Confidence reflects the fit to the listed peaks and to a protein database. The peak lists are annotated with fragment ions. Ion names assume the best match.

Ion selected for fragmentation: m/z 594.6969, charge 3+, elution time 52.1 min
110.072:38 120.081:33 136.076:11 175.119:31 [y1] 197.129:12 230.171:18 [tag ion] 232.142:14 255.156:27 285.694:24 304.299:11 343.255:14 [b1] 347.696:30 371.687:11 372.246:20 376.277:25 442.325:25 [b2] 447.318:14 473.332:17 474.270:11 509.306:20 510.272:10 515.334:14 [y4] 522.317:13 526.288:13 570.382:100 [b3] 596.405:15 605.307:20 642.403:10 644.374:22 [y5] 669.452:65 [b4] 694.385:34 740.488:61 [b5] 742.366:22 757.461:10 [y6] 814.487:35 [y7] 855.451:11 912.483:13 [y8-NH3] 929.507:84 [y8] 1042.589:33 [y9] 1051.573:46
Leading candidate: (+229.16)-IVQVALN(+0.98)GLENILR (firm)
PTMs: a TMT 6/10/11-plex tag on the N-terminus and deamidation on N7
Chemical formula: C77[13C]4H141N20[15N]O23
Error: +4.2 ppm
Explained intensity: 51%
Measured neutral mass: 1781.069 Da
Order taken from the database: N11-L13

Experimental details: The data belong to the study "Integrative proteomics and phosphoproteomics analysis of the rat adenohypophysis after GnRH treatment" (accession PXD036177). Organism: Rattus norvegicus. Protein digestion was performed with trypsin. Spectra were acquired by HCD fragmentation; the instrument was Q Exactive HF.